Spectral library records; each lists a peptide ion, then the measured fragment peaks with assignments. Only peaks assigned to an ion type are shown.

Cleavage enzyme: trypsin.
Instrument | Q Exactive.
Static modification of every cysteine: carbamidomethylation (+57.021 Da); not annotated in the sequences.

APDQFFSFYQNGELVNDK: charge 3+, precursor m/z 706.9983
147.113 42 y1
169.098 8 b2
172.072 8 internal NG
187.071 16 internal GE
213.087 31 internal PD
230.077 6 internal ND
244.093 9 internal DQ
244.129 8 y2-H2O
262.140 26 y2
292.129 29 internal YQ
300.155 25 internal GEL
301.114 23 internal NGE
327.202 5 internal LVN
329.145 7 internal VND
341.145 69 internal PDQ
358.172 7 y3-H2O
359.156 25 y3-NH3
376.183 100 y3
412.183 8 b4
414.198 8 internal NGEL
442.230 6 internal LVND
475.251 70 y4
488.213 18 internal PDQF
531.256 9 a5
559.250 22 b5
588.335 48 y5
635.282 21 internal PDQFF
717.378 6 y6
774.401 33 y7
775.341 36 b7-H2O
793.350 15 b7
871.416 20 y8-NH3
888.442 56 y8
912.425 6 a8
922.408 17 b8-H2O
940.419 22 b8
999.474 23 y9-NH3
1016.501 7 y9
1103.484 6 b9
Est. probability: 0.99

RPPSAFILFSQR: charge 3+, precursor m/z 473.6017
101.071 3 imm. Q
112.087 2 imm. R-NH3
120.081 100 imm. F
157.108 2 y1-H2O
158.092 5 y1-NH3
175.119 20 y1
195.113 1 internal PP
216.098 3 internal SQ
233.165 7 internal FI-CO
261.160 1 internal FI
286.151 5 y2-NH3
303.177 2 y2
373.183 4 y3-NH3
390.209 26 y3
420.235 1 b4-H2O
438.246 1 b4
481.288 4 a5
509.283 20 b5
519.268 4 y4-H2O
520.251 3 y4-NH3
537.278 56 y4
628.356 16 a6
633.335 1 y5-NH3
650.362 37 y5
656.351 42 b6
741.441 23 a7
763.446 5 y6
769.435 20 b7
854.524 4 a8
882.517 4 b8
Est. probability: 0.99